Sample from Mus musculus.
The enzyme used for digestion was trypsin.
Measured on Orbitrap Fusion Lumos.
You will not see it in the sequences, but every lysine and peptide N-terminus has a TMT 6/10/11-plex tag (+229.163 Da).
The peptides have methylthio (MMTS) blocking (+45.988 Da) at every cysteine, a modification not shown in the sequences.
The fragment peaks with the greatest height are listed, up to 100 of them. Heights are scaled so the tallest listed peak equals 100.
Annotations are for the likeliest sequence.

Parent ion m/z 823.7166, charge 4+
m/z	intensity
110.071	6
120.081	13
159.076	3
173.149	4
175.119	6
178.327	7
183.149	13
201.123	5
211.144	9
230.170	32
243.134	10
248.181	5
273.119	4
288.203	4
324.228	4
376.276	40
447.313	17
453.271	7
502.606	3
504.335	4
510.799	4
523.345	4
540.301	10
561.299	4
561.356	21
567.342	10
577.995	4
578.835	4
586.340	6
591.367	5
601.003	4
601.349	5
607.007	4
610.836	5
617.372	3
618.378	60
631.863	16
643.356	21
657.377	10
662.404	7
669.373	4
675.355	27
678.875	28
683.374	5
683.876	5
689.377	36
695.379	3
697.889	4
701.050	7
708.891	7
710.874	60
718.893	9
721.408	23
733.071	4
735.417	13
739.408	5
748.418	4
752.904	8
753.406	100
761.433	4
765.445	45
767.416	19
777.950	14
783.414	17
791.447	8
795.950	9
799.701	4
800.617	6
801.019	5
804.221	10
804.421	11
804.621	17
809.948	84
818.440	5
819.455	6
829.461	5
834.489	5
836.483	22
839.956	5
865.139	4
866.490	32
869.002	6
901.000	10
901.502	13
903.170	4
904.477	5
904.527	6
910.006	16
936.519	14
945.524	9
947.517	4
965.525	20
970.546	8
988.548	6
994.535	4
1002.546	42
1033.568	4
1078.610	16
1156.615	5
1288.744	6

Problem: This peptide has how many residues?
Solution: Its length is 24 residues.

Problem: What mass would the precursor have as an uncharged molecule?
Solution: The expression (m/z − 1.00728) × 4 evaluates to 3290.837 Da.

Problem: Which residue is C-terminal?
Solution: Lysine, symbol K.

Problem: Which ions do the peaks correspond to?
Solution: 376.276 y(1); 447.313 y(2); 561.356 y(3); 618.378 y(4); 765.445 y(5); 836.483 y(6); 965.525 y(7); 1078.610 y(8); 1288.744 y(10); 510.799 b(5) 2+; 567.342 b(6) 2+; 631.863 b(7) 2+; 689.377 b(8) 2+; 753.406 b(9) 2+; 809.948 b(10) 2+; 866.490 b(11) 2+; 910.006 b(12) 2+; 945.524 b(13) 2+; 1002.546 b(14) 2+; 601.349 y(4)-NH3; 748.418 y(5)-NH3; 947.517 y(7)-H2O; 901.000 b(12)-H2O 2+; 936.519 b(13)-H2O 2+; 819.455 prec-NH3 4+; 159.076 internal GT; 183.149 internal PL-CO; 201.123 internal IS; 211.144 internal PL; 243.134 internal LE; 273.119 internal SAN; 324.228 internal PLL; 453.271 internal PLLE; 120.081 imm(F); 230.170 cleaved tag; 901.502 b(12)-H2O 2+ isotope

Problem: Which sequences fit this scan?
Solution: KM[Oxidation]QGTLEDQIISANPLLEAFGNAK, probability 99%

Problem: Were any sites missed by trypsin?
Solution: Cleavage was missed after K1, for a total of 1.

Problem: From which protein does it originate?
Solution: Myosin-2 (Myh2, G3UW82), residues 214 to 237; the same sequence is also encoded elsewhere (other genes: 3).

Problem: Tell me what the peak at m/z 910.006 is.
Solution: m/z 910.006: b(12) 2+, the first 12 residues (KMQGTLEDQIIS), charge 2+.